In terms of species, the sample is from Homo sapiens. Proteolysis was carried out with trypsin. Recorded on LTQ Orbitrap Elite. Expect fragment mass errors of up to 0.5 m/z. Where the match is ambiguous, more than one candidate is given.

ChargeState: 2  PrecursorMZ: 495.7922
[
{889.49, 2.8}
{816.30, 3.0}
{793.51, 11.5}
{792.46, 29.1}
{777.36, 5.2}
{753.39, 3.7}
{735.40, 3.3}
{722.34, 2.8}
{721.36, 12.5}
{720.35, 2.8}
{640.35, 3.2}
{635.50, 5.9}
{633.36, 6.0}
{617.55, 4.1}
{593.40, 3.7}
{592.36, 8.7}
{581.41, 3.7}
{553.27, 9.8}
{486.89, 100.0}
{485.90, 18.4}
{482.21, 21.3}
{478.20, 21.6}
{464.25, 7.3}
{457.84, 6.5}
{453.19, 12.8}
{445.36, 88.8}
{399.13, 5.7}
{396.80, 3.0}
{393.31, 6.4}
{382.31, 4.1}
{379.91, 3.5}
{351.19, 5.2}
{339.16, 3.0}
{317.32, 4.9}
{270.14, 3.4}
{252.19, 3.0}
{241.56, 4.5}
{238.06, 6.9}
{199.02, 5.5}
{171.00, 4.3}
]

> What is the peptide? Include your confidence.
TPAEQLLSK[+4.0251]
Est. probability: 0.99

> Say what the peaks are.
171.00 [a2], 199.02 [b2], 238.06 [y2], 252.19 [b3-H2O], 270.14 [b3], 351.19 [y3], 396.80 [y7++], 399.13 [b4], 445.36 [y8++], 464.25 [y4], 486.89 [precursor-H2O++], 592.36 [y5], 593.40 [y5 M+1], 640.35 [b6], 721.36 [y6], 722.34 [y6 M+1], 735.40 [b7-H2O], 753.39 [b7], 792.46 [y7], 793.51 [y7 M+1], 889.49 [y8]

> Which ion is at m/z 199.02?
That peak, m/z 199.02, is b2: the first 2 residues (TP), charge 1+.

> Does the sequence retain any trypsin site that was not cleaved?
None present.

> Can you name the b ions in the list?
b2, b3, b4, b6 and b7.

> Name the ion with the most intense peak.
The peak at m/z 486.89 is the ion precursor-H2O++, which here means the whole peptide after loss of water.